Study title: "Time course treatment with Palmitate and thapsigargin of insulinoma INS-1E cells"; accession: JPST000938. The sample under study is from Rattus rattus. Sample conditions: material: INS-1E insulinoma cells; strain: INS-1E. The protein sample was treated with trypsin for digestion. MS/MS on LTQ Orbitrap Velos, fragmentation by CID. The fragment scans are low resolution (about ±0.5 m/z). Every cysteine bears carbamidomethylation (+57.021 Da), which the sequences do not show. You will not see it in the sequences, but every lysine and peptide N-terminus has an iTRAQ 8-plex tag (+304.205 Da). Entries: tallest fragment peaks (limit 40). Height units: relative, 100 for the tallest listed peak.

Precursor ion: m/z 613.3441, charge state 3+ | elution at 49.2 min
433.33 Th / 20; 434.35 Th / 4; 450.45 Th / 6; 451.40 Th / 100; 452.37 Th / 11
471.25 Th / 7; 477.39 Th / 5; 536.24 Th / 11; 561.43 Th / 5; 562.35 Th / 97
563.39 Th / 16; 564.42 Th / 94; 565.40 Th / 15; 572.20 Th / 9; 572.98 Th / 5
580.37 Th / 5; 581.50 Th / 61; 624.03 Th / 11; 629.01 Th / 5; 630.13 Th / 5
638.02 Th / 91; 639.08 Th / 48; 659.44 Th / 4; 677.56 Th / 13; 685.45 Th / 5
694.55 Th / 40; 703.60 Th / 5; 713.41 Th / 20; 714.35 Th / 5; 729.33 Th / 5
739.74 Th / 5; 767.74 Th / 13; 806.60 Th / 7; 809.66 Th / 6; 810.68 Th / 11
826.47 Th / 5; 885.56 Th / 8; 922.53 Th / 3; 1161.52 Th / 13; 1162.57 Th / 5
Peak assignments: 451.40 [y(1) +K] | 564.42 [y(2) +L] | 677.56 [y(3) +L] | 806.60 [y(4) +E] | 477.39 [y(5) 2+ +M(ox)] | 703.60 [y(9) 2+] | 433.33 [b(1) +Q] | 562.35 [b(2) +E] | 659.44 [b(3) +P] | 885.56 [b(5) +PE] | 1161.52 [b(7) +M(ox)E] | 581.50 [b(7) 2+] | 638.02 [b(8) 2+ +L] | 694.55 [b(9) 2+ +L] | 629.01 [b(8)-H2O 2+] | 685.45 [b(9)-H2O 2+] | 452.37 [y(1) M+1] | 563.39 [b(2) M+1] | 565.40 [y(2) M+1] | 1162.57 [b(7) M+1]
ID: QEPPEM(ox)ELLK 0.99
PTMs: oxidation on M6
Molecular formula: C67[13C]14H136N18[15N]2O25S
Monoisotopic mass: 1837.0117 Da
Share of listed intensity explained: 76%
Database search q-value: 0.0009
Protein match: Trafficking protein particle complex subunit 8 (Trappc8, F1M9W9)
Neutral mass: 1837.010 Da